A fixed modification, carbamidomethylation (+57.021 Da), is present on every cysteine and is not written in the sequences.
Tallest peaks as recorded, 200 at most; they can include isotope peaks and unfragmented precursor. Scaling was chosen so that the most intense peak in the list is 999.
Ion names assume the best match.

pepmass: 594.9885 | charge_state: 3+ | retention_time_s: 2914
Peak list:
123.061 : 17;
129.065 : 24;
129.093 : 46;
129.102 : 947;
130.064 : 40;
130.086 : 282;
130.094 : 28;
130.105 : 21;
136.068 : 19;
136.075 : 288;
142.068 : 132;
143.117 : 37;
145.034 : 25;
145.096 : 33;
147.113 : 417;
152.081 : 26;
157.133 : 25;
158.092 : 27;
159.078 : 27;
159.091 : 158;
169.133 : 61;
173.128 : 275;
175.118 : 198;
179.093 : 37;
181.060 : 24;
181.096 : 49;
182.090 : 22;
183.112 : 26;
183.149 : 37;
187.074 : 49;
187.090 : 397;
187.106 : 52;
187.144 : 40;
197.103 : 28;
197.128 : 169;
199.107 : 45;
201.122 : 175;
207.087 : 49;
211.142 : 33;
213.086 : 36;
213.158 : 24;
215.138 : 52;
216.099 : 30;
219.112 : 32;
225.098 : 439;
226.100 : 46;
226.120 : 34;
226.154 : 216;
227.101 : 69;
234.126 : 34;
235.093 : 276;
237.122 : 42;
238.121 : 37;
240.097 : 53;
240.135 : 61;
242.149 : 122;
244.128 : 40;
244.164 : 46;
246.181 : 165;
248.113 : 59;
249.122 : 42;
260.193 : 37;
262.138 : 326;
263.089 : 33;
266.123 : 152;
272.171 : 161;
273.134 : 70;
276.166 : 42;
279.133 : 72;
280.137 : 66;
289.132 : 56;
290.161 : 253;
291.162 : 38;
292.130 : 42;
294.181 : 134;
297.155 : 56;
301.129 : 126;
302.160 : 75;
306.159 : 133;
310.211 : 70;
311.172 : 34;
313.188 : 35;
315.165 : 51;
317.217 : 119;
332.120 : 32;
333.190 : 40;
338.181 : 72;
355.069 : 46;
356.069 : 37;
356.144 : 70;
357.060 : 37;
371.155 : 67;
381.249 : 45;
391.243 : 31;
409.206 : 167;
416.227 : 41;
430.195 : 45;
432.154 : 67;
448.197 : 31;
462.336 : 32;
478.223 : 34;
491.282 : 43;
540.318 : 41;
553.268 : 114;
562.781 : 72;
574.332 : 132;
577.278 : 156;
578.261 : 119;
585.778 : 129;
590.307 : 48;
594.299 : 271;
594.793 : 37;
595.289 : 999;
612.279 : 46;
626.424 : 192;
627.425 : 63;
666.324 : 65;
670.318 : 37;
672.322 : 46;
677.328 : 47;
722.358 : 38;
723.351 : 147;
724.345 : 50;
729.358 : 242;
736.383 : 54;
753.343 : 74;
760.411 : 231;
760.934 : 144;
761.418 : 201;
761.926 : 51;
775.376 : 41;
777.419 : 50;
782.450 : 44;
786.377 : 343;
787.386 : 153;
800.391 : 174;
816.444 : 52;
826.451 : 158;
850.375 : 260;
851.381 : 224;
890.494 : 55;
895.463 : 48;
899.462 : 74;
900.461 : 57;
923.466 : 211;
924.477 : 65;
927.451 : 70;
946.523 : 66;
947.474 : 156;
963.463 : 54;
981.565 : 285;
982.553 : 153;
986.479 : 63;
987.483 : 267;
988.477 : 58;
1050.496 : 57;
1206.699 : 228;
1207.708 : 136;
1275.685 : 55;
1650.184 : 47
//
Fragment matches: 147.113 = y1, 246.181 = y2, 317.217 = y3, 626.424 = y6, 981.565 = y9, 491.282 = y9^2+, 1206.699 = y11, 760.934 = y14^2+, 826.451 = y15^2+, 263.089 = b2, 289.132 = b5^2+, 677.328 = b12^2+, 129.102 = y1-H2O, 130.086 = y1-NH3, 235.093 = a2, 627.425 = y6 iso1, 1207.708 = y11 iso1
Peptide candidates:
1. MMGEKPKPEEPVLAVK, 99%
Formula: C79H135N19O23S2; Bond coverage: 9 of 15; Order taken from the database: G3-K5, P6-K7, P8-E10, P11-V12

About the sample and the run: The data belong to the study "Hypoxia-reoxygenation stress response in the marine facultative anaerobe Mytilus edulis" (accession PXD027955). The material is from Mytilus edulis. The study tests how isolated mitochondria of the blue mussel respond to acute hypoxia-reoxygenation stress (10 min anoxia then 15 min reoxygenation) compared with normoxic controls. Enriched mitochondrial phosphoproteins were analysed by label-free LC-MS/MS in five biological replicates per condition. The sample: material: digestive gland mitochondria; extract: phosphoprotein enrichment; treatment: hypoxia-reoxygenation (10 min anoxia, 15 min reoxygenation). Digestion was done with trypsin. Note that the instrument was Q Exactive.